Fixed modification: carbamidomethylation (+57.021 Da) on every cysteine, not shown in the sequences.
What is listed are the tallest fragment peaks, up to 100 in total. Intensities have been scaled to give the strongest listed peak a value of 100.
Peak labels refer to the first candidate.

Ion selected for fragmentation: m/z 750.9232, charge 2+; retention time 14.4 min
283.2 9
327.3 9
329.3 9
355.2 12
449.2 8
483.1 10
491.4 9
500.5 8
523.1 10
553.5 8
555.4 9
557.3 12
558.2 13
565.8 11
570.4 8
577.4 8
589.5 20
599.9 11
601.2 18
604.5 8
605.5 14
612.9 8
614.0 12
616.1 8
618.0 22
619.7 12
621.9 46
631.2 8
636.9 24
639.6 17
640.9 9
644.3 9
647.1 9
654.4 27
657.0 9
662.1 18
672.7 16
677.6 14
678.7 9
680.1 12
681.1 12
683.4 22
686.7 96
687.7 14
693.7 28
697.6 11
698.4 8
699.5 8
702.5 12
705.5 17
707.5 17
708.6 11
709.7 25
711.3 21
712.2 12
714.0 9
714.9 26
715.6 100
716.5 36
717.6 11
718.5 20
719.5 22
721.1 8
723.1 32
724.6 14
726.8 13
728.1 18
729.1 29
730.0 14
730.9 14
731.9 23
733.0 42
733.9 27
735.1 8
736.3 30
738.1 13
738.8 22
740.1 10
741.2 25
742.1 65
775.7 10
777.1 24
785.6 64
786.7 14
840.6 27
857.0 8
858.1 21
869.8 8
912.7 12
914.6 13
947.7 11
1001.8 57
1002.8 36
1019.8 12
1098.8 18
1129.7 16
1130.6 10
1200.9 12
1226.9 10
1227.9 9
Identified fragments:
y5: 589.5
y7 +PV: 785.6
y8 +E: 914.6
y9 +S: 1001.8
y10 +K: 1129.7
y11 +A: 1200.9
y11²⁺: 601.2
y14²⁺ +SAA: 715.6
b6: 500.5
b10: 912.7
b12 +SV: 1098.8
b13 +Q: 1226.9
b4-H2O: 283.2
b7-NH3: 570.4
b8-NH3: 699.5
precursor-H2O²⁺: 742.1
y7 13C: 786.7
y9 13C: 1002.8
y10 13C: 1130.6
b13 13C: 1227.9
Top hit: ASAAAKSEPVSVQKK - confident
Mods: none
Formula: C64H113N19O22
Monoisotopic mass: 1499.8308 Da
Matched intensity: 27%
Backbone bonds with an ion: 9 of 14

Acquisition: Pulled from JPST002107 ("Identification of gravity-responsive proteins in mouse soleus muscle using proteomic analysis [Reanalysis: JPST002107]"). Sample source (organism): Mus musculus. Sample conditions: strain: C57BL/6J; material: soleus muscle; treatment: hindlimb unloading. The proteins had been digested by trypsin. Acquired on LTQ Orbitrap Elite. Fragments were measured at unit resolution, so match them within 0.5 m/z.